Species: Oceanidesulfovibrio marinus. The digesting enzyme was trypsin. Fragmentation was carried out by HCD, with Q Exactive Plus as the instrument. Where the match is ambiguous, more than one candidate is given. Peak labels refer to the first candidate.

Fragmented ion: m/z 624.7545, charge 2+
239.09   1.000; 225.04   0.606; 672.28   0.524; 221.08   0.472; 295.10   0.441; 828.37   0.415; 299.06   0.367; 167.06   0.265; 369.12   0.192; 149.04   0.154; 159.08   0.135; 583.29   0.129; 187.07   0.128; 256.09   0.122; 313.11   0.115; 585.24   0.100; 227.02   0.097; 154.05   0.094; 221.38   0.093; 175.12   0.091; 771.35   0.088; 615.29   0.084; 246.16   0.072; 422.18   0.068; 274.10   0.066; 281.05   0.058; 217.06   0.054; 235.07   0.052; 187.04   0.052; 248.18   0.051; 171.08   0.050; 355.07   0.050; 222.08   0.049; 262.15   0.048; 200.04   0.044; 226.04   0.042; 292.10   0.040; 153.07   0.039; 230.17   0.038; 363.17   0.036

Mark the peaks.
y1 +R at 175.12, y2 +S at 262.15, y3 +C(cam) at 422.18, y4 +Y at 585.24, y5 +S at 672.28, y6 +V at 771.35, y7 +G at 828.37, b2 +DA at 187.07, b3 +S at 274.10, b3-H2O at 256.09, a2 at 159.08, internal-SM(ox)G at 292.10

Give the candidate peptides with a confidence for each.
DASM(ox)GVSYC(cam)SR
Probability correct: 99%

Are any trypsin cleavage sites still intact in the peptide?
No, none.

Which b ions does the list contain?
b2 and b3.

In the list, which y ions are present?
y1, y2, y3, y4, y5, y6 and y7.

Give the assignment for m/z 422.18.
m/z 422.18: y3, the last 3 residues (CSR), charge 1+.